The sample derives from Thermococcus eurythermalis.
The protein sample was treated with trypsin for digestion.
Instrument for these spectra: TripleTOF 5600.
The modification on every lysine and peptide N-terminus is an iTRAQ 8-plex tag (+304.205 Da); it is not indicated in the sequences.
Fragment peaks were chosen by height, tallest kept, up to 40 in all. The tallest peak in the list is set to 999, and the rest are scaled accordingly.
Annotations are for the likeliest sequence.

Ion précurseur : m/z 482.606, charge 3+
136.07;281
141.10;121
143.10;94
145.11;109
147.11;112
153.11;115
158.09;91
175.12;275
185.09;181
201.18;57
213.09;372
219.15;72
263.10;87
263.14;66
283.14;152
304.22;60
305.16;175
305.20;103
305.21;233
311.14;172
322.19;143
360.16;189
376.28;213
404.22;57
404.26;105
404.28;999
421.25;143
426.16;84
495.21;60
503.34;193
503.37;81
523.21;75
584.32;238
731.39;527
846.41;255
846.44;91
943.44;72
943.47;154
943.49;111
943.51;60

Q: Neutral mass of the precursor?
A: The expression (m/z − 1.00728) × 3 evaluates to 1444.796 Da.

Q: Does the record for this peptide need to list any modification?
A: No, none.

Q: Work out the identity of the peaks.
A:
175.12,y1
322.19,y2
421.25,y3
584.32,y4
731.39,y5
846.41,y6
943.47,y7
404.28,b1
503.34,b2
158.09,y1-NH3
305.16,y2-NH3
404.22,y3-NH3
376.28,a1
185.09,internal PD-CO
213.09,internal PD
263.10,internal DF
263.14,internal YV
283.14,internal FY-CO
311.14,internal FY
360.16,internal PDF
523.21,internal PDFY
136.07,Imm-Y
305.21,tag ion

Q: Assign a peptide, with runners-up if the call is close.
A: VVPDFYVFR
ID confidence: 99%

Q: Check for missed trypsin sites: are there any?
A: No missed cleavages.

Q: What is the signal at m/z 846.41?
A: The ion at m/z 846.41 is y6, corresponding to the last 6 residues (DFYVFR), charge 1+.

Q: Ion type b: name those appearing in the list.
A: b1 and b2.